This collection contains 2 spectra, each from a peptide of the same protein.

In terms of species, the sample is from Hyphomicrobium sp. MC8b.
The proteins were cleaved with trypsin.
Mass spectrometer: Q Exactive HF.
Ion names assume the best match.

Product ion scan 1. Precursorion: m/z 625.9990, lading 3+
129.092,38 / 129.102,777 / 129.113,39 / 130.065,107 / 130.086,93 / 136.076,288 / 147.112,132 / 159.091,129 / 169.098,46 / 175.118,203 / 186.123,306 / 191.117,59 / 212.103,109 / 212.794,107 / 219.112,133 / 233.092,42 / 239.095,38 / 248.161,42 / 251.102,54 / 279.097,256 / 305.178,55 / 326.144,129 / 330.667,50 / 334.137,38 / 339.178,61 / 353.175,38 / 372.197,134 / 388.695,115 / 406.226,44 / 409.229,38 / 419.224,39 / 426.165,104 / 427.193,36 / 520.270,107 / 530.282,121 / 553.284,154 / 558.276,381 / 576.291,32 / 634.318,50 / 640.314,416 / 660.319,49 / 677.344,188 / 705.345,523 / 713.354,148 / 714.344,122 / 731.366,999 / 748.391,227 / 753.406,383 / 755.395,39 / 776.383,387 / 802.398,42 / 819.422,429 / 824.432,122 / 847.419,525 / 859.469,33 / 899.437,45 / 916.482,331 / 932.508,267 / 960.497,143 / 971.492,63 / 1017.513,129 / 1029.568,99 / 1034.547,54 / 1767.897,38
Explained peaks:
129.102  y1-H2O
129.113  a1
130.086  y1-NH3
147.112  y1
159.091  immonium W
186.123  internal GK
191.117  internal FA-CO
212.103  internal PN
219.112  internal FA
248.161  y2
305.178  y3
326.144  internal PNN
353.175  b6 2+
372.197  b4
388.695  b7 2+
406.226  y4
427.193  internal PNNT
520.270  y5
530.282  a5
558.276  b5
634.318  y6
705.345  b6
713.354  y7-H2O
714.344  y7-NH3
731.366  y7
748.391  a7
776.383  b7
819.422  a8
847.419  b8
859.469  y8
916.482  y9
932.508  a9
960.497  b9
1017.513  b10
1029.568  y10
Putative IDs: {"RGSAWFAALGKPNNTGTK": "99%"}

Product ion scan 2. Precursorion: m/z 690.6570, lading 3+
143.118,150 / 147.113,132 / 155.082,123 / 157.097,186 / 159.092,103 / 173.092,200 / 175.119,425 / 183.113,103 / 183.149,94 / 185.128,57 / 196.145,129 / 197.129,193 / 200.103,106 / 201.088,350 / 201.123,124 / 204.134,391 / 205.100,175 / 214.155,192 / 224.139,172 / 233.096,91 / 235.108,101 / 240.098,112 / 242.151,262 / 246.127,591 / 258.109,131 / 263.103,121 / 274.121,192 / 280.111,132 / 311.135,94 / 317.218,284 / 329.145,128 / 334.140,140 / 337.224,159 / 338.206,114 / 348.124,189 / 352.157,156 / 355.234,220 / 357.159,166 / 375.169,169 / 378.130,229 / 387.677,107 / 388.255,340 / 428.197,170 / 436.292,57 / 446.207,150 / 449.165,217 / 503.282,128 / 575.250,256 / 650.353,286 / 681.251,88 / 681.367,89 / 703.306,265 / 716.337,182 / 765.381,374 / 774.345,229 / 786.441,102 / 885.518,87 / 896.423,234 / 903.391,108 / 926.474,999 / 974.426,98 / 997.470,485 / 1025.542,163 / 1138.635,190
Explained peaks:
147.113  y1
155.082  internal TA-H2O
173.092  internal TA
183.113  internal VT-H2O
185.128  internal AL
200.103  internal QA
201.088  internal AE
201.123  internal VT
204.134  y2
205.100  internal TM-CO
233.096  internal TM
235.108  internal DF-CO
240.098  internal EQ-H2O
246.127  a2
258.109  internal EQ
263.103  internal DF
274.121  b2
311.135  internal AEQ-H2O
317.218  y3
329.145  internal AEQ
334.140  internal FDA
348.124  internal TMD
357.159  b3-H2O
375.169  b3
378.130  internal DFD
388.255  y4
428.197  b4-H2O
446.207  b4
449.165  internal DFDA
503.282  y5
575.250  b5
650.353  y6
703.306  b6
765.381  y7
774.345  b7
896.423  y8
903.391  b8
974.426  b9
997.470  y9
Putative IDs: {"C(+57.02)ITAEQAEAVTMDFDALGK": "99%"}
Likely interfering peptide: QLLVPIPEWER, 2+, precursor 690.39. Ions: y1 175.119, b2 242.151, b3 355.234, y5 716.337, y7 926.474, y8 1025.542

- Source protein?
  NADH-quinone oxidoreductase subunit F (SAMN04488557_2062, A0A1I7NG43, Hyphomicrobium facile).

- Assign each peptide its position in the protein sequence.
  RGSAWFAALGKPNNTGTK (222-239), CITAEQAEAVTMDFDALGK (291-309).

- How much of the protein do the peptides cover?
  37 out of 428 residues (9%).